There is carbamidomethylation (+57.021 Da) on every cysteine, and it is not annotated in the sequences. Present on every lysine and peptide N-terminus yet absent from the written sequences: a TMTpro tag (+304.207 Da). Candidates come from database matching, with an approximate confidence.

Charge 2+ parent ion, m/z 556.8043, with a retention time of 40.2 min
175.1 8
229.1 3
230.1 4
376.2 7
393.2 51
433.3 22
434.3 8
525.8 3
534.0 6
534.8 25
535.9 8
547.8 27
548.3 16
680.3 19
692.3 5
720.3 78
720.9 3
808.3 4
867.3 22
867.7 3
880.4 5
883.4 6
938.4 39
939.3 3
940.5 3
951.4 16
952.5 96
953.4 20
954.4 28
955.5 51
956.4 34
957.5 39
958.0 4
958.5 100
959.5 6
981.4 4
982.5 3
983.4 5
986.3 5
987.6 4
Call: QTGEFAR - firm
Formula: C42[13C]7H78N12[15N]2O15
Monoisotopic mass: 1111.5947 Da
Matched intensity: 37%
Backbone bonds with an ion: 4 of 6
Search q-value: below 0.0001
Source protein: Ribose ABC transport system, periplasmic ribose-binding protein RbsB (KY5_7372c, A0A291QKP0)
Protein positions: 237-243
Organism: Streptomyces formicae
Neutral mass: 1111.594 Da
Annotated peaks:
* 175.1 = y1
* 229.1 = y2-NH3
* 376.2 = y3-NH3
* 393.2 = y3
* 433.3 = b1
* 434.3 = b1+i
* 547.8 = precursor-H2O^2
* 680.3 = y6
* 692.3 = a4
* 720.3 = b4
* 867.3 = b5
* 938.4 = b6
* 939.3 = b6+i

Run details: The sample was taken from Streptomyces formicae. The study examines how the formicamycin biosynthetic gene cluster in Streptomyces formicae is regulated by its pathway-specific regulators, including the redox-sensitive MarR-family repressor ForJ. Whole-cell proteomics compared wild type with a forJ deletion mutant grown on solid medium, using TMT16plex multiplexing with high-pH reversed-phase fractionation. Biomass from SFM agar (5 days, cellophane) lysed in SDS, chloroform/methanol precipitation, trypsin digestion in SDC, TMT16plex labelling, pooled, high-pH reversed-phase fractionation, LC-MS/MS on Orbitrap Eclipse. Sample conditions: material: whole-cell biomass; medium: SFM agar; time: 5 days growth. The proteins had been digested by trypsin. Data were collected with CID fragmentation on Orbitrap Eclipse. The fragment scans are low resolution (about ±0.5 m/z).